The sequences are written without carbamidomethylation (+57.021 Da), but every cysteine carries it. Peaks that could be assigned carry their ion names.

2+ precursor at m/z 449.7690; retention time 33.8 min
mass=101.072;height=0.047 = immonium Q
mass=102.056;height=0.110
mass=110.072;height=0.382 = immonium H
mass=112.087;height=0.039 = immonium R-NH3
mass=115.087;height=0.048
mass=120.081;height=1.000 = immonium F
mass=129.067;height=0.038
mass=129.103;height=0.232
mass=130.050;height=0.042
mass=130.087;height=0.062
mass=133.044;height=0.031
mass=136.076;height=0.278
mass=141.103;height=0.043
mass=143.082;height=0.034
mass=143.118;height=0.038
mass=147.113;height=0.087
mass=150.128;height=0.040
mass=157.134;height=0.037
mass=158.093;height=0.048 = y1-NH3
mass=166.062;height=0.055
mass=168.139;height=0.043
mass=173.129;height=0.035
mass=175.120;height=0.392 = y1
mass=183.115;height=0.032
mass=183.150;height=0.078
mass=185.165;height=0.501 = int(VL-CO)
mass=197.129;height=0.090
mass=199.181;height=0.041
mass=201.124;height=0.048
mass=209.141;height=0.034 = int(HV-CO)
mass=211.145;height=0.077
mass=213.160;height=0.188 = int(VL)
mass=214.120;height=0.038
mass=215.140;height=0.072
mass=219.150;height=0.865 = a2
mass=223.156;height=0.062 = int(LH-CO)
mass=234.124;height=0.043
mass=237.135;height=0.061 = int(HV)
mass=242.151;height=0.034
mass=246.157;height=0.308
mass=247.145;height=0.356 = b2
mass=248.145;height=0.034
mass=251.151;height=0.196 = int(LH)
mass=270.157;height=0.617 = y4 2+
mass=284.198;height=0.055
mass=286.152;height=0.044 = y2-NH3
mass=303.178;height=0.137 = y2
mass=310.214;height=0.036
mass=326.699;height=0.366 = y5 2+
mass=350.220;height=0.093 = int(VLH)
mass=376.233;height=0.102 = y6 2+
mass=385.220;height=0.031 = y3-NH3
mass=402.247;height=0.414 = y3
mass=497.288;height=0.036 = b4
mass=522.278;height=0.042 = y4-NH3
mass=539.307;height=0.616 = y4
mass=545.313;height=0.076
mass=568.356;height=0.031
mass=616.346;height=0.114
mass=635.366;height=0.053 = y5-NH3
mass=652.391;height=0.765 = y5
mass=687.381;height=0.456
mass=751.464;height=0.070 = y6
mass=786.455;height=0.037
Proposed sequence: FVLHVQR, probability 0.99
Mods: none | Explained intensity: 72% | Backbone bonds with an ion: 6 of 6 | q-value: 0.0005 | Termini: one end was not made by the enzyme | Residues the ladder does not order: none

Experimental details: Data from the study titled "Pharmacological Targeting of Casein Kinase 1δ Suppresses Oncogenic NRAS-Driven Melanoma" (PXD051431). The analysed material came from Homo sapiens. Experimental condition: strain: SK-MEL-103; material: cells; treatment: bait: FLAG-S-NRAS Q61R; extract: tandem affinity purification (anti-FLAG then S-protein). The digesting enzyme was trypsin. Data were collected with HCD fragmentation on Q Exactive.